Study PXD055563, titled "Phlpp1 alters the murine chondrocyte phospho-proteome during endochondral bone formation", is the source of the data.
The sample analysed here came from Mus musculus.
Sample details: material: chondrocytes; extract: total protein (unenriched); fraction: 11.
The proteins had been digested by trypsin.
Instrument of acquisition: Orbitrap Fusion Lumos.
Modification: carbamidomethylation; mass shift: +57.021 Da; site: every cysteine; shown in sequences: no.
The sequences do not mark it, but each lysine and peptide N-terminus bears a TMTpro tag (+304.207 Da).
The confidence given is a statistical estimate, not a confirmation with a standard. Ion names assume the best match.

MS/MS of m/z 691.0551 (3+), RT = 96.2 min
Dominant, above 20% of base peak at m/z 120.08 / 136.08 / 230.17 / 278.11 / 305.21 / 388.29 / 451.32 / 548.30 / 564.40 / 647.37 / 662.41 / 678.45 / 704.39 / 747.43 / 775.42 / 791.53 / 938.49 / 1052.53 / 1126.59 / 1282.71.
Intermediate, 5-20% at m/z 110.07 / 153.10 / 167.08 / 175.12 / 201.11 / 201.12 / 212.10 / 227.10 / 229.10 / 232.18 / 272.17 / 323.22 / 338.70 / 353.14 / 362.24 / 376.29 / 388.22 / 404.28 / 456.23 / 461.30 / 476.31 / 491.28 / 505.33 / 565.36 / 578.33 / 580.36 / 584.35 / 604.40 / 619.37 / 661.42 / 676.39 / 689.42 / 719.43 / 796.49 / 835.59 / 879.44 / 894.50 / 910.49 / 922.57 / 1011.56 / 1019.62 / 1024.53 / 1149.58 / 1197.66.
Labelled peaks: 451.32 is y1 | 564.40 is y2 | 678.45 is y3 | 791.53 is y4 | 922.57 is y5 | 1019.62 is y6 | 362.24 is b1 | 491.28 is b2 | 548.30 is b3 | 647.37 is b4 | 704.39 is b5 | 775.42 is b6 | 938.49 is b7 | 1052.53 is b8 | 1149.58 is b9 | 661.42 is y3-NH3 | 619.37 is a4 | 676.39 is a5 | 747.43 is a6 | 910.49 is a7 | 1024.53 is a8 | 201.11 is internal PM-CO | 212.10 is internal NP | 229.10 is internal PM | 278.11 is internal YN | 456.23 is internal NPML | 136.08 is Y immonium | 305.21 is intact tag
Top hit: GEGVGAYNPMLNLK (prob. 0.99)
Chemical formula: C80[13C]14H153N19[15N]4O26S
Monoisotopic mass: 2070.1429 Da
Cleavages seen: 13 of 13
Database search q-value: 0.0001
Protein match: Dermatan-sulfate epimerase (Dse, Q8BLI4)
Position in protein: 539-552
Protein's organism: Mus musculus